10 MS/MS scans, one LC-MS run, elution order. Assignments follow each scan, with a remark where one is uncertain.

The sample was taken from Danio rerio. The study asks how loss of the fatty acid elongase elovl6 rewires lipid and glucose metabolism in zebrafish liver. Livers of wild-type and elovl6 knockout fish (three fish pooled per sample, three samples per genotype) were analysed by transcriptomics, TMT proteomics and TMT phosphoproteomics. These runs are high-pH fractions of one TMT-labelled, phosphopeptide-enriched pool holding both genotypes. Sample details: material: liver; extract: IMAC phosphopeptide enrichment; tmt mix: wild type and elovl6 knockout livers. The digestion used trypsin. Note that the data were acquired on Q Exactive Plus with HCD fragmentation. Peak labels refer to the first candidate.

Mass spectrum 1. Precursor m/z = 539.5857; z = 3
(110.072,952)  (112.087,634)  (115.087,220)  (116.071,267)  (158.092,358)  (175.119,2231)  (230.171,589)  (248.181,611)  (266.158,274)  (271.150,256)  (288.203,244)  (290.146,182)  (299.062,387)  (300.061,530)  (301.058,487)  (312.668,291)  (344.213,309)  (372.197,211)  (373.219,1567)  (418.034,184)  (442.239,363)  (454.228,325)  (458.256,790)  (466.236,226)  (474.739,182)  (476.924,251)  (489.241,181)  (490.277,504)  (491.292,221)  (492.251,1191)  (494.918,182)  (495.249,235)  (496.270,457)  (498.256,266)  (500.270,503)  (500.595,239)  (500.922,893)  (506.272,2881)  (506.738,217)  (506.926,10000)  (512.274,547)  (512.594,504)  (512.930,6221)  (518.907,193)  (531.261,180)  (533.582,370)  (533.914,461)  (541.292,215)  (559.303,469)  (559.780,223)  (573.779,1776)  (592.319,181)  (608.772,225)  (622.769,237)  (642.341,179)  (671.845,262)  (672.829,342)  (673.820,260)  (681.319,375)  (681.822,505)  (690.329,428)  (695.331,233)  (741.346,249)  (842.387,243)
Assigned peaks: {"y1+ +R": 175.12, "y3+ +PT": 373.22, "b1+ +(tmt)-N": 344.21, "b2+ +N": 458.26, "b3+ +T": 559.30, "b8++": 622.77, "y1-NH3+": 158.09, "y4-H3PO4+": 442.24, "y9-H3PO4++": 531.26, "b3-H2O+": 541.29, "b4-H2O+": 642.34, "b8-H3PO4++": 573.78, "b10-H3PO4++": 672.83, "parent-H3PO4+++": 506.93, "parent-H2O+++": 533.58, "parent-NH3+++": 533.91, "imm R-NH3": 112.09, "whole tag": 230.17}
Plausible peptides: {"(tmt)-NNTTTC(cam)RS(ph)PTR": "95%"}
Chemical formula: C57[13C]4H107N21[15N]O25PS | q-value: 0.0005

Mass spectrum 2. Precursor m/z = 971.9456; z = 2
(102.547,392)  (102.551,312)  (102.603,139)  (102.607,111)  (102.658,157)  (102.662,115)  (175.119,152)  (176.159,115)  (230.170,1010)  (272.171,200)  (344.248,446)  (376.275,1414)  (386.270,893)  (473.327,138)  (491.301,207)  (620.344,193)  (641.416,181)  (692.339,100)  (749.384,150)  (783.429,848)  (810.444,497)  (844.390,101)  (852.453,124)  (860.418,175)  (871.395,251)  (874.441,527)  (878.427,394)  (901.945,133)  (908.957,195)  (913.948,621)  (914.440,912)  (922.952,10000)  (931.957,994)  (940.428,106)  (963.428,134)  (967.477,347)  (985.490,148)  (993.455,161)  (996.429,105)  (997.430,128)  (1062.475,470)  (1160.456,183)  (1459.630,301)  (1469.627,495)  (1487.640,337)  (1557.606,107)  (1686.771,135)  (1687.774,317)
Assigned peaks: {"y1+ +K(tmt)": 376.28, "y2+ +D": 491.30, "y3+ +E": 620.34, "y4+ +E": 749.38, "y5+ +E": 878.43, "y6+ +D": 993.46, "y7+ +S(ph)": 1160.46, "y11+": 1557.61, "b1+ +(tmt)-R": 386.27, "b5+": 783.43, "y5-H2O+": 860.42, "y7-H3PO4+": 1062.48, "y11-H3PO4+": 1459.63, "b6-H3PO4+": 852.45, "b7-H3PO4+": 967.48, "b11-H3PO4+": 1469.63, "parent-H3PO4++": 922.95, "parent-NH3++": 963.43, "whole tag": 230.17}
Plausible peptides: {"(tmt)-RPNADS(ph)DEEEDK(tmt)": "99%"}
Chemical formula: C70[13C]8H126N19[15N]2O34P | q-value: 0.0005

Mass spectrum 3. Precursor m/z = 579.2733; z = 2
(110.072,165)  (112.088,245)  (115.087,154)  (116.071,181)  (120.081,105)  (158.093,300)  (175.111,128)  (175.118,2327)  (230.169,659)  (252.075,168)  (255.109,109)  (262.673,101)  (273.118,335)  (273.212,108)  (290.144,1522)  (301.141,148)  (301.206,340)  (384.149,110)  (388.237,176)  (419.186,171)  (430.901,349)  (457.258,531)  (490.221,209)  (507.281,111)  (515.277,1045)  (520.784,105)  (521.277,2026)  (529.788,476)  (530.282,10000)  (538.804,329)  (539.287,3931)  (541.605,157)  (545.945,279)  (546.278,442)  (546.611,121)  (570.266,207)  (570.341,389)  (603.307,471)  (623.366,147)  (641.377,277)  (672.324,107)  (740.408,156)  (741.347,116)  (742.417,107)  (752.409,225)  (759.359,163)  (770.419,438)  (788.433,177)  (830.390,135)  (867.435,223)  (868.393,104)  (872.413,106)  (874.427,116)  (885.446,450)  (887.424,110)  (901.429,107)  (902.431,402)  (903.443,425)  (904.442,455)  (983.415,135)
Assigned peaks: {"y1+ +R": 175.12, "y2+ +D": 290.14, "y3+ +E": 419.19, "y4+ +A": 490.22, "y5+ +L": 603.31, "b1+ +(tmt)-A": 301.21, "b2+ +S": 388.24, "b6+": 868.39, "b7+ +D": 983.42, "y1-NH3+": 158.09, "y2-NH3+": 273.12, "y6-H3PO4+": 672.32, "y7-H3PO4+": 759.36, "b3-H3PO4+": 457.26, "b4-H3PO4+": 570.34, "b5-H3PO4+": 641.38, "b6-H3PO4+": 770.42, "b7-H3PO4+": 885.45, "a1+": 273.21, "parent-H3PO4++": 530.28, "parent-H2O++": 570.27, "imm R-NH3": 112.09, "whole tag": 230.17}
Plausible peptides: {"(tmt)-ASS(ph)LAEDR": "98%"}
Chemical formula: C41[13C]4H78N12[15N]O20P | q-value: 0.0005

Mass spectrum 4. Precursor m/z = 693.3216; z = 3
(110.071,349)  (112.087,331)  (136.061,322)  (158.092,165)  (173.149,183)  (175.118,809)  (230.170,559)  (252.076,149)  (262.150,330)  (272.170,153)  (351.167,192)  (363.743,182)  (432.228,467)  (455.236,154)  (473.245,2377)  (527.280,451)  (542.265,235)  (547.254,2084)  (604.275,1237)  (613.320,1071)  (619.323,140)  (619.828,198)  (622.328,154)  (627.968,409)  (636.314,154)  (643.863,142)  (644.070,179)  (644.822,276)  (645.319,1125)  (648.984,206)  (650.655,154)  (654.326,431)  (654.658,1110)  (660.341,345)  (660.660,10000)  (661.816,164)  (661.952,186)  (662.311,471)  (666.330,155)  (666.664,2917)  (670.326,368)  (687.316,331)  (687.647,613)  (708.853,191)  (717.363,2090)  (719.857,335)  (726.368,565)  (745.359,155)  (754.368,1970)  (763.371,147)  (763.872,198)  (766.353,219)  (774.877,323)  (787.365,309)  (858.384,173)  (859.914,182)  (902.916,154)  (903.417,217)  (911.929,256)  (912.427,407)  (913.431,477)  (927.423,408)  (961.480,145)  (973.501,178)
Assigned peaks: {"y1+ +R": 175.12, "y2+ +S": 262.15, "y4+ +PN": 473.25, "y13++": 766.35, "b2+ +(tmt)-SD": 432.23, "b3+ +D": 547.25, "b4+ +G": 604.28, "b7+ +PPE": 927.42, "b11++": 719.86, "y1-NH3+": 158.09, "y4-H2O+": 455.24, "y5-H3PO4+": 542.27, "y6-H3PO4+": 670.33, "y9-H3PO4++": 527.28, "y13-H3PO4++": 717.36, "y14-H3PO4++": 774.88, "b12-H3PO4++": 754.37, "b14-H3PO4++": 859.91, "parent-H3PO4+++": 660.66, "parent-H2O+++": 687.32, "parent-NH3+++": 687.65, "imm R-NH3": 112.09, "whole tag": 230.17}
Plausible peptides: {"(tmt)-SDDGPPELNRQS(ph)PNSR": "99%"}
Chemical formula: C78[13C]4H134N26[15N]O34P | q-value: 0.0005

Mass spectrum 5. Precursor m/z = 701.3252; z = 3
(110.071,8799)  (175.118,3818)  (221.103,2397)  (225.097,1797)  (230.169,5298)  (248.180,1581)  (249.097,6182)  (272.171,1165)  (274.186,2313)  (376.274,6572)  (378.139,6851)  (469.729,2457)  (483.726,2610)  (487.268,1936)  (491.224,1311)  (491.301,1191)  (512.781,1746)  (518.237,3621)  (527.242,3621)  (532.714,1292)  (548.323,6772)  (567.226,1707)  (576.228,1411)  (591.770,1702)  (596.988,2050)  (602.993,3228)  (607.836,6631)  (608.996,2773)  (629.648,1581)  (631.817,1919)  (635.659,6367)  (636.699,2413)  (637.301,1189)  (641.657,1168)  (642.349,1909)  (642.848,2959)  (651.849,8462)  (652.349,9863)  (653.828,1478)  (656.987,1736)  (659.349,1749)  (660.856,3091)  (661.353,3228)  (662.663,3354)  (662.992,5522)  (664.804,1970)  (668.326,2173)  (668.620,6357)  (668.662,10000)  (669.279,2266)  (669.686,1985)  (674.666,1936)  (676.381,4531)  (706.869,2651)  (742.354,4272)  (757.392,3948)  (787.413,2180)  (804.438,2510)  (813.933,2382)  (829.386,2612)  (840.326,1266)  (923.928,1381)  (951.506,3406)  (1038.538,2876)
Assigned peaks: {"y1+ +K(tmt)": 376.27, "y2+ +D": 491.30, "y3+ +G": 548.32, "y4+ +Q": 676.38, "y5+ +Q": 804.44, "y6+ +F": 951.51, "y7+ +S": 1038.54, "y9++ +SH": 631.82, "b2+ +(tmt)-QE": 487.27, "b5+ +S(ph)AD": 840.33, "b7++ +SH": 532.71, "b8++ +S": 576.23, "y4-NH3+": 659.35, "y5-NH3+": 787.41, "b5-H3PO4+": 742.35, "b6-H3PO4+": 829.39, "b7-H3PO4++": 483.73, "b8-H3PO4++": 527.24, "b8-H2O++": 567.23, "b10-H3PO4++": 664.80, "parent-H3PO4+++": 668.66, "SFQQ internal": 491.22, "imm H": 110.07, "whole tag": 230.17}
Plausible peptides: {"(tmt)-QES(ph)ADSHSFQQGDK(tmt)": "99%"}
Chemical formula: C79[13C]8H135N22[15N]2O34P | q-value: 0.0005

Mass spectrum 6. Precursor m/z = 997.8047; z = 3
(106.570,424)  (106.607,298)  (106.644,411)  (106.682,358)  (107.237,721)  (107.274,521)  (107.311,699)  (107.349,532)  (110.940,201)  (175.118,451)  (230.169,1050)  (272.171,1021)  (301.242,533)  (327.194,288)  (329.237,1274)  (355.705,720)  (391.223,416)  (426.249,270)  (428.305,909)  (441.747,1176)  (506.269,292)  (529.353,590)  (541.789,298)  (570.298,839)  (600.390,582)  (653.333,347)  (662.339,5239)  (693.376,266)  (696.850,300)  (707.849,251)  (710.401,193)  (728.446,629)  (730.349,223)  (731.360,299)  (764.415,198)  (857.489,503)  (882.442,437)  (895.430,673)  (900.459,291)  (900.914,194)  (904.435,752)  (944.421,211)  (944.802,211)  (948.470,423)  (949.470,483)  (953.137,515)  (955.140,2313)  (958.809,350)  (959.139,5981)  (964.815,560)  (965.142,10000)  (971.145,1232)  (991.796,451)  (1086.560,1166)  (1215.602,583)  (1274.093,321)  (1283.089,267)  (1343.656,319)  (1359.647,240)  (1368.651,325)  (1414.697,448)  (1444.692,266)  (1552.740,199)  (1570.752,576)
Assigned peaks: {"y1+ +R": 175.12, "y2+ +P": 272.17, "y5++ +PQR": 327.19, "y6+ +G": 710.40, "y6++": 355.71, "y7++ +A": 391.22, "y8++ +T": 441.75, "y9++ +E": 506.27, "y10++ +A": 541.79, "y11++ +G": 570.30, "y13++ +PS": 662.34, "b1+ +(tmt)-V": 329.24, "b2+ +V": 428.31, "b3+ +T": 529.35, "b4+ +A": 600.39, "b5+ +Q": 728.45, "b6+ +E": 857.49, "b8+ +ND": 1086.56, "b9+ +E": 1215.60, "b10+ +Q": 1343.66, "b11+ +A": 1414.70, "y6-NH3+": 693.38, "y7-NH3+": 764.42, "y13-H2O++": 653.33, "y14-H3PO4++": 696.85, "y18-H3PO4++": 904.44, "y18-H2O++": 944.42, "y25-H3PO4++": 1283.09, "b13-H3PO4+": 1570.75, "a1+": 301.24, "parent-H3PO4+++": 965.14, "parent-H2O+++": 991.80, "whole tag": 230.17}
Plausible peptides: {"(tmt)-VVTAQENDEQASS(ph)PSGAETAGPQRPR": "95%"}
Chemical formula: C116[13C]4H197N37[15N]O49P | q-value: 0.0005

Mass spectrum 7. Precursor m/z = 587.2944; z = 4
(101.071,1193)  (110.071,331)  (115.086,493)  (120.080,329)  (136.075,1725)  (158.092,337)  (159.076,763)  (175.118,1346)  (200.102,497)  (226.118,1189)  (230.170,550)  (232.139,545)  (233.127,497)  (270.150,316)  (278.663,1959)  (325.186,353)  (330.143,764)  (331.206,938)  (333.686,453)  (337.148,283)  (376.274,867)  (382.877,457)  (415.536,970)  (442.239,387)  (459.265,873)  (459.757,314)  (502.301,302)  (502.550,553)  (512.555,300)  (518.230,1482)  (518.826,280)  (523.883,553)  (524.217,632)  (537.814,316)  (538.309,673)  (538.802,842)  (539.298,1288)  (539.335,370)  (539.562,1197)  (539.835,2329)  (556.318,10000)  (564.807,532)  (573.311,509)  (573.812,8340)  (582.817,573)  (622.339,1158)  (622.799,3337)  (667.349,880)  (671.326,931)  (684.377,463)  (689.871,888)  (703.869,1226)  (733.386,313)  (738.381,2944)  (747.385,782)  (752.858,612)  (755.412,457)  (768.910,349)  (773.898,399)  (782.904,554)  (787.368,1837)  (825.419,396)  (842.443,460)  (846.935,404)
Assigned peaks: {"y1+ +R": 175.12, "y2+ +G": 232.14, "y3+ +V": 331.21, "y4+ +Q": 459.27, "y5+ +P": 556.32, "y5++": 278.66, "y6+ +Q": 684.38, "y7+ +A": 755.41, "y8+ +S": 842.44, "b8++": 622.80, "b8+++": 415.54, "b9++ +P": 671.33, "b10++ +Y": 752.86, "y1-NH3+": 158.09, "y4-NH3+": 442.24, "y5-NH3++": 270.15, "y6-NH3+": 667.35, "y7-NH3+": 738.38, "y8-NH3+": 825.42, "b6-H3PO4++": 459.76, "b8-H3PO4++": 573.81, "b9-H3PO4++": 622.34, "b10-H3PO4++": 703.87, "b11-H3PO4++": 747.39, "b11-H2O++": 787.37, "b12-H3PO4++": 782.90, "b13-H3PO4++": 846.94, "SA internal": 159.08, "AQ internal": 200.10, "PQ internal": 226.12, "PQV internal": 325.19, "imm Q": 101.07, "imm H": 110.07, "imm Y": 136.08, "whole tag": 230.17}
Plausible peptides: {"(tmt)-T(ph)HSRPQLDPYSAQPQVGR": "65%", "(tmt)-THS(ph)RPQLDPYSAQPQVGR": "35%"}

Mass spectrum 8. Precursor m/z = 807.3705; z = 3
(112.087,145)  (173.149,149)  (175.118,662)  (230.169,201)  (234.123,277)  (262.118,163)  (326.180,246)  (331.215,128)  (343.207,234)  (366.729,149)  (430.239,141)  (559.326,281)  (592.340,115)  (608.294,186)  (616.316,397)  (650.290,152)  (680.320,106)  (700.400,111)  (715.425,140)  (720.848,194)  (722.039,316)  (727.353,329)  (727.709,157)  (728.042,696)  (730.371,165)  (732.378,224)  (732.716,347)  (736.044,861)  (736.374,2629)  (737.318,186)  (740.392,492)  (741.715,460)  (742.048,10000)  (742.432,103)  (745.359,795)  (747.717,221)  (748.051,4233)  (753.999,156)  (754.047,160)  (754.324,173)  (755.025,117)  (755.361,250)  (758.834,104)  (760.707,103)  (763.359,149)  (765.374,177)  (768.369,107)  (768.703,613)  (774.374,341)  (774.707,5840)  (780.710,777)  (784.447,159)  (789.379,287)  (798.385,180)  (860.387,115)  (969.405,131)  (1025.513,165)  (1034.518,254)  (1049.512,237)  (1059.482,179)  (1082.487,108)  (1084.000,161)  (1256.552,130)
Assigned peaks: {"y1+ +R": 175.12, "y3+ +PA": 343.21, "y4+ +S": 430.24, "y5+ +W": 616.32, "y6+ +E": 745.36, "y7+ +D": 860.39, "y9+ +AQ": 1059.48, "y10++ +R": 608.29, "b1+ +(tmt)-T": 331.22, "b3+ +VE": 559.33, "b4+ +R": 715.43, "y3-NH3+": 326.18, "y6-H2O+": 727.35, "y13-H3PO4++": 720.85, "b5-H3PO4+": 784.45, "b12-H3PO4++": 789.38, "parent-H3PO4+++": 774.71, "imm R-NH3": 112.09, "whole tag": 230.17}
Plausible peptides: {"(tmt)-TVERS(ph)VGS(ph)RAQDEWSPAR": "99%"}
Chemical formula: C92[13C]4H157N30[15N]O38P2 | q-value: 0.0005

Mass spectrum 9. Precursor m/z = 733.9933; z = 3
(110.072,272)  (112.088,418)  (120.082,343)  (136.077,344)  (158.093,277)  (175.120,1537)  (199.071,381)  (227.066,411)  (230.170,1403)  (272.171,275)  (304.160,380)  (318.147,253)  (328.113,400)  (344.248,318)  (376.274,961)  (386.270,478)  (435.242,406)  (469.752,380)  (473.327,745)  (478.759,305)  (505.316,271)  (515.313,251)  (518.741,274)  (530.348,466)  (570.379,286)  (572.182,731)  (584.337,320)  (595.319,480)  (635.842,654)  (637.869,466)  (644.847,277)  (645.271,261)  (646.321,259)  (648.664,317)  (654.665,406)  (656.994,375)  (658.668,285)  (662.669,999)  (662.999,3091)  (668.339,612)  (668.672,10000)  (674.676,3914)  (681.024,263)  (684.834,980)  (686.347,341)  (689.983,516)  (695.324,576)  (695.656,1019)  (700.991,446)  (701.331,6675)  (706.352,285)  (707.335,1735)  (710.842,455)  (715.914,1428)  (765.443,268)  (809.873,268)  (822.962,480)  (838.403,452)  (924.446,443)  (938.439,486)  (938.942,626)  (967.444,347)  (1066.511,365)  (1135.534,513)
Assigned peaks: {"y1+ +R": 175.12, "y5+": 595.32, "y7+ +NE": 838.40, "y9+ +VE": 1066.51, "b1+ +(tmt)-R": 386.27, "b2+ +E": 515.31, "b5+ +S(ph)ER": 967.44, "y1-NH3+": 158.09, "y6-H2O+": 706.35, "y6-NH3+": 707.34, "y11-H3PO4++": 646.32, "y12-H3PO4++": 710.84, "b3-H3PO4+": 584.34, "b5-H3PO4++": 435.24, "b6-H3PO4++": 518.74, "b7-H3PO4+": 1135.53, "parent-H3PO4+++": 701.33, "imm R-NH3": 112.09, "imm F": 120.08, "whole tag": 230.17}
Plausible peptides: {"(tmt)-RES(ph)ERS(ph)VENEVFSSR": "99%"}
Chemical formula: C81[13C]4H141N26[15N]O37P2 | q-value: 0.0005

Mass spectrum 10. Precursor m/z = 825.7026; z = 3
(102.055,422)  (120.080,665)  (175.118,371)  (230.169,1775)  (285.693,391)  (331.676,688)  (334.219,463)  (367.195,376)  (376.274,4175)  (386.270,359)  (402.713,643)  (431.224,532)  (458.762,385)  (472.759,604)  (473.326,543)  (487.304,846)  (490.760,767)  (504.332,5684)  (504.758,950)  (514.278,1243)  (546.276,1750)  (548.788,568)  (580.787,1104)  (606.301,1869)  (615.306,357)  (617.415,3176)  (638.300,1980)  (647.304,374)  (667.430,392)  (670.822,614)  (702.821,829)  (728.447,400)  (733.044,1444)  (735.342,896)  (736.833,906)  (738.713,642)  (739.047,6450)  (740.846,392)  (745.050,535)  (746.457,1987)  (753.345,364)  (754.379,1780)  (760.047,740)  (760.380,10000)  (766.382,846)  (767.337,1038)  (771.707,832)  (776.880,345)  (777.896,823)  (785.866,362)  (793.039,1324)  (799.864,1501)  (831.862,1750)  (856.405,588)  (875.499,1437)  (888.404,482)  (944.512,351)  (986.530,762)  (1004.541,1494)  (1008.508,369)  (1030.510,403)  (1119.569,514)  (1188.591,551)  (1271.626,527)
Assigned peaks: {"y1+ +K(tmt)": 376.27, "y2+ +Q": 504.33, "y3+ +I": 617.42, "y4+ +E": 746.46, "y5+ +E": 875.50, "y6+ +E": 1004.54, "y7+ +D": 1119.57, "b1+ +(tmt)-R": 386.27, "b3++ +M(ox)E": 331.68, "b4++ +A": 367.20, "b5++ +A": 402.71, "b6++ +G": 431.22, "b7+ +F": 1008.51, "b7++": 504.76, "y2-NH3+": 487.30, "y4-H2O+": 728.45, "y6-H2O+": 986.53, "y8-H3PO4+": 1188.59, "b7-CH4SO+": 944.51, "b8-H3PO4++": 546.28, "parent-H3PO4+++": 793.04, "imm E": 102.06, "imm F": 120.08, "whole tag": 230.17}
Plausible peptides: {"(tmt)-RM(ox)EAAGFT(ph)S(ph)DEEEIQK(tmt)": "99%"}
Chemical formula: C92[13C]8H163N23[15N]2O41P2S | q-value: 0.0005